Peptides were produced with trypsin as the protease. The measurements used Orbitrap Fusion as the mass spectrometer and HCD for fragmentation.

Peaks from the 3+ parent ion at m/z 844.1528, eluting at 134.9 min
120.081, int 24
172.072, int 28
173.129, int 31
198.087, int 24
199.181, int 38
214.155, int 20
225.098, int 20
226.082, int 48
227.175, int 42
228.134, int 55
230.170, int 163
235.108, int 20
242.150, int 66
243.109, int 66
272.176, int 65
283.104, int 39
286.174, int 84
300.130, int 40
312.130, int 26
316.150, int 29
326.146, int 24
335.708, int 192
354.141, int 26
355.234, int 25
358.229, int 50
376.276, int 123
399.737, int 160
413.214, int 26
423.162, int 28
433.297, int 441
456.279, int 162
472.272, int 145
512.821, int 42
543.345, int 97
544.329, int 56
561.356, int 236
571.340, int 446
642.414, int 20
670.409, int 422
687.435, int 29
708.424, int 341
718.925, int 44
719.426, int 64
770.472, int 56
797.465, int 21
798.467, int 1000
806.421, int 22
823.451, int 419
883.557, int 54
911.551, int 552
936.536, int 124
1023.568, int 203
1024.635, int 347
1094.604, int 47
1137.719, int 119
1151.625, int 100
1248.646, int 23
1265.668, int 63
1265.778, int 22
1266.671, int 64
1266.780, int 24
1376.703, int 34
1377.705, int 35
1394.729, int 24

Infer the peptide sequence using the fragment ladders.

Precursor m/z 844.1528, charge 3+, neutral mass 2529.437 Da.

y ladder from the C-terminus, baseline water + proton = 19.018:
y1 376.276: +357.258 = K(+229.16)
y2 433.297: +57.021 = G
y3 561.356: +128.059 = Q
y4 708.424: +147.068 = F
y5 823.451: +115.027 = D
y6 936.536: +113.085 = L/I
y7 1023.568: +87.032 = S
y8 1094.604: +71.036 = A
y9 1151.625: +57.021 = G
y10 1265.668: +114.043 = N
Last y ion to whole peptide (MH+): 1264.78 = a stretch that the mass alone does not identify

b series, reading in from the N-terminus, initial value a proton (1.007):
b1 358.229: +357.222 = Q with the terminal +229.16
b2 472.272: +114.043 = N
b3 571.340: +99.068 = V
b4 670.409: +99.069 = V
b5 798.467: +128.058 = Q
b6 911.551: +113.084 = L/I
b7 1024.635: +113.084 = L/I
b8 1137.719: +113.084 = L/I
b9 1265.778: +128.059 = Q

The spectrum is assigned to (+229.16)-QNVVQILLQNGASIDFQGK(+229.16), calculated mass 2529.432 Da. Note that the steps do not separate L from I.

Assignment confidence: 99%
Peak assignments:
798.467 b5
911.551 b6
571.340 b3
433.297 y2
670.409 b4
823.451 y5
1024.635 b7
708.424 y4
561.356 y3
1023.568 y7
230.170 intact tag
472.272 b2
936.536 y6
376.276 y1
1137.719 b8
1151.625 y9
543.345 a3
242.150 int(QI)
243.109 int(QN)
1266.671 y10 13C
1265.668 y10
544.329 y3-NH3
770.472 a5
228.134 int(VQ)
883.557 a6
358.229 b1
1094.604 y8
227.175 int(IL)
300.130 int(QNG)
199.181 int(IL-CO)
1377.705 y11-NH3 13C
1376.703 y11-NH3
316.150 int(SID)
172.072 int(NG)
413.214 int(LQNG)
355.234 int(QIL)
120.081 immonium F
1266.780 b9 13C
1248.646 y10-NH3
806.421 y5-NH3
1265.778 b9
642.414 a4
214.155 int(QI-CO)